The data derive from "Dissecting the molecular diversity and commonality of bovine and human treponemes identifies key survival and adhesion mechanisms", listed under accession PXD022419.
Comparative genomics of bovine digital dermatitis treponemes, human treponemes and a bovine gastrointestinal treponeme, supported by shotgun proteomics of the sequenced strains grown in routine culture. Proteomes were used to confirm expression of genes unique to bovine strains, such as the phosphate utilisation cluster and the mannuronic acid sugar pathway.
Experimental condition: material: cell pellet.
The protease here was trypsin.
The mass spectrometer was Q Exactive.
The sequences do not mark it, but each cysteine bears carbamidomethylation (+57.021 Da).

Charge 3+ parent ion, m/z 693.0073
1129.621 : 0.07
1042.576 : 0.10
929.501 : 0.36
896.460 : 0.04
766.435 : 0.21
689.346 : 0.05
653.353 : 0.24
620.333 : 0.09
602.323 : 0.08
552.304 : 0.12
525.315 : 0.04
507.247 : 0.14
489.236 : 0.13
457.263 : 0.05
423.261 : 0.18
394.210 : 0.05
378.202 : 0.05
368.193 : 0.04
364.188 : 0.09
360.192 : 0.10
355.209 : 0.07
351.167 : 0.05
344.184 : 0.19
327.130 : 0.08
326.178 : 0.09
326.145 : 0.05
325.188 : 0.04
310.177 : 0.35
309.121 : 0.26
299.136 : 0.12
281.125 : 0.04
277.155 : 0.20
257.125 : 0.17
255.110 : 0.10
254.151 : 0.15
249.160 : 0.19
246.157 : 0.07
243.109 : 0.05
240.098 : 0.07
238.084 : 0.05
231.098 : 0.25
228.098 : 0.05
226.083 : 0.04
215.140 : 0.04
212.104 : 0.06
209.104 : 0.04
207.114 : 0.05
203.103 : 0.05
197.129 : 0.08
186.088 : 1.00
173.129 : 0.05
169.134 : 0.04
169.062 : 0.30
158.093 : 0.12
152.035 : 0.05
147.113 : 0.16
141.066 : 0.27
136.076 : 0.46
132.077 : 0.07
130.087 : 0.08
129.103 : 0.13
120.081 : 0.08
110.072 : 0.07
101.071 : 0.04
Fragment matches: 147.113 is y1 +K; 355.209 is y3 +HA; 525.315 is y5 +GL; 364.188 is y7(2+) +SD; 243.109 is b2 +NQ; 129.103 is y1-H2O; 130.087 is y1-NH3; 226.083 is b2-NH3; 101.071 is immonium Q; 110.072 is immonium H; 120.081 is immonium F; 136.076 is immonium Y
First choice: NQAEQVAAIYDFSDGLHAK
Certainty: 80%
Neutral mass: 2076.000 Da
Likely also present: ANASLYLTEIYK [z=2] - 186.088 is b2; 257.125 is b3; 310.177 is y2; 423.261 is y3; 552.304 is y4; 653.353 is y5; 766.435 is y6; 929.501 is y7; 1042.576 is y8; 1129.621 is y9